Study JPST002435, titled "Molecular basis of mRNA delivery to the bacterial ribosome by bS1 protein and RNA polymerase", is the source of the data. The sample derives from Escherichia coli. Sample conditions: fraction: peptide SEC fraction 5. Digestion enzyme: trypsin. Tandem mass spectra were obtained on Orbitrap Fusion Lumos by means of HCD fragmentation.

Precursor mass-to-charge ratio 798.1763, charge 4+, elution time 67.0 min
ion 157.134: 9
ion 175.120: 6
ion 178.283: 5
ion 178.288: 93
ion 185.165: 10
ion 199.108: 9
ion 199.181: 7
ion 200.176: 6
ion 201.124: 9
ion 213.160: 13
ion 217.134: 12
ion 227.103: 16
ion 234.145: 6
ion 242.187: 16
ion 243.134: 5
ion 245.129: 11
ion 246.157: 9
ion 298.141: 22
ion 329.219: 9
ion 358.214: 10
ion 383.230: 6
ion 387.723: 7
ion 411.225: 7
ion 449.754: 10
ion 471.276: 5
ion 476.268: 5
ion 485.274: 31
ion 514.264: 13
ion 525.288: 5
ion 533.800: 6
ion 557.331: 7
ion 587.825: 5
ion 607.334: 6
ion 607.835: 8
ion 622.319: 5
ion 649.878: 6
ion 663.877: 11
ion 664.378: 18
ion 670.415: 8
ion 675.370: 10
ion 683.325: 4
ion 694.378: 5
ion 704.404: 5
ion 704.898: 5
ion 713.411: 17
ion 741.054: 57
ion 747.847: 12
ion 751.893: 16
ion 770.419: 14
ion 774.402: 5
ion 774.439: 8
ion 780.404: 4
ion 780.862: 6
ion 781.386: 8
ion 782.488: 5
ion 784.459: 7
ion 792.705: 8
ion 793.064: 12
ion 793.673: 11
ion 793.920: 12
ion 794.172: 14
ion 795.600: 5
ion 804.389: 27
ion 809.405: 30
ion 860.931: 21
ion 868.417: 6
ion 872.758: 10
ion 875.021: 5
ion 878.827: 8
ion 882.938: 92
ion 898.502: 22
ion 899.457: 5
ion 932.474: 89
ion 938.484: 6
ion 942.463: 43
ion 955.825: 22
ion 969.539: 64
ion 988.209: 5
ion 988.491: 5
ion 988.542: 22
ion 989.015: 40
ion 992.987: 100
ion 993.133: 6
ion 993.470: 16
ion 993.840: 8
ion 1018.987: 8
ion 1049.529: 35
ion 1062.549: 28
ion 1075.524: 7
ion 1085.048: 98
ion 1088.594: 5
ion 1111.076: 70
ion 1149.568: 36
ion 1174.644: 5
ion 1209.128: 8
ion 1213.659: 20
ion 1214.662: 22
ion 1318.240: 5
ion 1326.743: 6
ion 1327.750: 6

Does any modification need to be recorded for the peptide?
No.

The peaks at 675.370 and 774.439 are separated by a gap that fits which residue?
Taking the difference yields 99.069, in agreement with valine (V), residue mass 99.068.

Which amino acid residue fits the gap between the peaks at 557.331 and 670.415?
The difference is 113.084, which corresponds to leucine or isoleucine (L/I), residue mass 113.084.

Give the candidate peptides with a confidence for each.
KVSLELGGNAPFIVFDDADLDKAVEGALASK
Estimated confidence: very high, 99%

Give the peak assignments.
185.165 → IV-CO internal
200.176 → a2
201.124 → y4-NH3(2+)
213.160 → IV internal
217.134 → PF-CO internal
234.145 → y2
243.134 → LE internal
245.129 → PF internal
358.214 → PFI internal
387.723 → y8(2+)
449.754 → b9(2+)
476.268 → b10-H2O(2+)
485.274 → b10(2+)
525.288 → b11-NH3(2+)
533.800 → b11(2+)
557.331 → b5
607.334 → b12(2+)
607.835 → b12(2+) 13C
663.877 → b13(2+)
670.415 → b6
675.370 → y7
694.378 → y14(2+)
704.404 → b14-H2O(2+)
704.898 → b14-NH3(2+)
713.411 → b14(2+)
741.054 → y21(3+)
751.893 → y15(2+)
774.439 → y8
784.459 → b8
793.673 → parent-H2O(4+)
793.920 → parent-NH3(4+)
794.172 → parent-NH3(4+) 13C
809.405 → y16(2+)
882.938 → y17(2+)
898.502 → b9
932.474 → y18(2+)
969.539 → b10
989.015 → y19(2+)
1062.549 → y20(2+)
1088.594 → y11
1111.076 → y21(2+)
1213.659 → b12
1214.662 → b12 13C
1326.743 → b13
1327.750 → b13 13C

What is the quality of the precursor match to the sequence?
The computed m/z is 798.1724; the error is therefore +4.9 ppm.

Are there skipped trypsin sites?
2: after K1 and K22.

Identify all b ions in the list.
b5, b6, b8, b9, b10, b11, b12, b13 and b14.

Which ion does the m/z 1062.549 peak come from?
The signal at m/z 1062.549 is annotated y20(2+): the last 20 residues (FIVFDDADLDKAVEGALASK), charge 2+.